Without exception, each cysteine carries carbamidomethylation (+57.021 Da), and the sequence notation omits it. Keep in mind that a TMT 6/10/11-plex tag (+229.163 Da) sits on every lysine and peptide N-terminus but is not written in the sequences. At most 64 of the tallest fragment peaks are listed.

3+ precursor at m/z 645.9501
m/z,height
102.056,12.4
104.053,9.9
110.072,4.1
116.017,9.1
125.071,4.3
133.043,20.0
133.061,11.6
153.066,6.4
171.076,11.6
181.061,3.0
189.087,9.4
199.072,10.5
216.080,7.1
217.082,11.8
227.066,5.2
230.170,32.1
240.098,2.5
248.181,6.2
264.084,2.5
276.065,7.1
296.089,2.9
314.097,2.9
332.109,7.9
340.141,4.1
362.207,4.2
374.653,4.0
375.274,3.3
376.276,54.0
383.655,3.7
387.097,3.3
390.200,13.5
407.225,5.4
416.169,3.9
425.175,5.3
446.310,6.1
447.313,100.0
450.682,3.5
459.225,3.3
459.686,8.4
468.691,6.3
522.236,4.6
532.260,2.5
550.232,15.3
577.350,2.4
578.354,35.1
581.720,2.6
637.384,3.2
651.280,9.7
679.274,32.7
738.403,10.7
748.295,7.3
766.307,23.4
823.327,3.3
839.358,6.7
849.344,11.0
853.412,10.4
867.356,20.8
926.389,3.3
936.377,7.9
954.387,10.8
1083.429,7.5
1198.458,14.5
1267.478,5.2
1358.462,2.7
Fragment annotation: 376.276 (y(1) +K), 447.313 (y(2) +A), 578.354 (y(3) +M), 853.412 (y(5) +DC), 390.200 (b(1) +C), 550.232 (b(2) +C), 679.274 (b(3) +E), 766.307 (b(4) +S), 867.356 (b(5) +T), 954.387 (b(6) +S), 1083.429 (b(7) +E), 1198.458 (b(8) +D), 748.295 (b(4)-H2O), 849.344 (b(5)-H2O), 936.377 (b(6)-H2O), 362.207 (a(1)), 522.236 (a(2)), 651.280 (a(3)), 839.358 (a(5)), 926.389 (a(6)), 171.076 (int. ST-H2O), 189.087 (int. ST), 199.072 (int. ES-H2O), 217.082 (int. ES), 276.065 (int. DC), 314.097 (int. SED-H2O), 332.109 (int. SED), 102.056 (imm E), 104.053 (imm M), 133.043 (imm C(cam)), 230.170 (cleaved tag)
Top hit: CCESTSEDCMAK
Confidence: 99%
Other candidates: n/a
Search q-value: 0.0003
Protein match: Vitamin D-binding protein (GC, A0ABI7XRM3)
Organism: Felis catus
Measured neutral mass: 1934.828 Da
Order taken from the database: none

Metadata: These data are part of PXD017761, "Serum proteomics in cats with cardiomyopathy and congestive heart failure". Sample source (organism): Felis catus. Sample conditions: material: serum. Peptides were generated by digestion with trypsin. Data were collected on Q Exactive.